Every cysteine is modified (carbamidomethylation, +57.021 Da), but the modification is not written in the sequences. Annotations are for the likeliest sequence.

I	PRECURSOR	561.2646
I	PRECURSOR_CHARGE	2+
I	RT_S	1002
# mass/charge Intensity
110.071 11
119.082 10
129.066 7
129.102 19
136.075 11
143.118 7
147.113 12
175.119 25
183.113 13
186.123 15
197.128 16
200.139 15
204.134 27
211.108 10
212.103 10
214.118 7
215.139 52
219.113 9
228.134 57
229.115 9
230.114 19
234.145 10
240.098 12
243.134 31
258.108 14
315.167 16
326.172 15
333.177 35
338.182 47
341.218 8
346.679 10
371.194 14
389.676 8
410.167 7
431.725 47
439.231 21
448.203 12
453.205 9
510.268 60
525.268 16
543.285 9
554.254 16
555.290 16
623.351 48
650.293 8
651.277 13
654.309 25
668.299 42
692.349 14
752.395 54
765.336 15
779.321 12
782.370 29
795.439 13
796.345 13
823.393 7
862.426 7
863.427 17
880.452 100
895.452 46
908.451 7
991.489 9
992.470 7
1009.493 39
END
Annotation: 136.08 is imm. Y, 175.12 is y1+, 197.13 is a2+, 326.17 is b3+, 338.18 is y2+, 389.68 is y6-H2O++, 453.21 is y3+, 554.25 is y4+, 650.29 is y5-H2O+, 651.28 is y5-NH3+, 668.30 is y5+, 779.32 is y6-NH3+, 796.35 is y6+, 992.47 is y8-H2O+
Call: (pyro)-QITQNTDYR (prob. 99%)
Chemical formula: C47H72N14O18; Calculated monoisotopic mass: 1120.5149 Da; Precursor error: -0.2 ppm; Bond coverage: 6 of 8; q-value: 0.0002; Precursor neutral mass: 1120.515 Da
Likely interfering peptide: LEQEIATYR, 2+, precursor 561.79. Ions: 243.13 is b2+, 371.19 is b3+, 439.23 is y3+, 510.27 is y4+, 623.35 is y5+, 752.40 is y6+, 880.45 is y7+, 1009.49 is y8+

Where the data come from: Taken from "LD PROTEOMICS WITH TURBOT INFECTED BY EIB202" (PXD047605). Sample from Scophthalmus maximus. Experimental condition: material: liver lipid droplets; time: 48 hours post-injection; treatment: PBS injection (control). The peptides result from digestion with trypsin. Precursors were fragmented using HCD; instrument: Q Exactive HF.